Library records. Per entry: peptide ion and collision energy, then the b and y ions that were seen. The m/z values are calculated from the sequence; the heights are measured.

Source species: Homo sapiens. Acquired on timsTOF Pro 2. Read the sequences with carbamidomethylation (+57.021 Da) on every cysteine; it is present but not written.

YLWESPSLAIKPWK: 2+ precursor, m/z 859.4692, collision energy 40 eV
<pre>
333.1921   55 = y2
430.2449   100 = y3
463.2340   52 = b3
558.3398   56 = y4
592.2766   65 = b4
671.4239   54 = y5
679.3086   50 = b5
742.4610   45 = y6
776.3614   47 = b6
855.5451   37 = y7
863.3934   34 = b7
1039.6299   52 = y9
1047.5145   52 = b9
1126.6619   47 = y10
1160.5986   57 = b10
1255.7045   35 = y11
1288.6936   26 = b11
1441.7838   26 = y12
</pre>

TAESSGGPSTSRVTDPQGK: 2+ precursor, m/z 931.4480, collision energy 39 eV
<pre>
302.1347   59 = b3
429.2456   100 = y4
744.3887   76 = y7
1318.6233   45 = b14
1433.6503   46 = b15
</pre>

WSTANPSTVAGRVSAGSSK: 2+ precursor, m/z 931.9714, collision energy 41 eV
<pre>
378.1983   65 = y4
657.2991   100 = b6
919.4955   58 = y10
1015.4843   61 = b10
1303.6964   85 = y14
</pre>

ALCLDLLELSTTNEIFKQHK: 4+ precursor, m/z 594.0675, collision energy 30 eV
<pre>
572.8091   100 = y9++
573.2701   86 = b5
623.3329   79 = y10++
666.8489   41 = y11++
686.3542   47 = b6
687.3937   80 = y5
723.3910   95 = y12++
787.9123   83 = y13++
799.4382   35 = b7
844.4543   63 = y14++
958.5098   79 = y16++
1144.6110   53 = y9
</pre>

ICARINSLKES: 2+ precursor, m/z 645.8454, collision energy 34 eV
<pre>
363.1874   77 = y3
563.3035   68 = y5
614.3443   57 = b5
728.3872   45 = b6
790.4305   57 = y7
815.4193   69 = b7
928.5033   100 = b8
946.5316   59 = y8
1017.5687   61 = y9
1056.5983   34 = b9
1177.5994   58 = y10
</pre>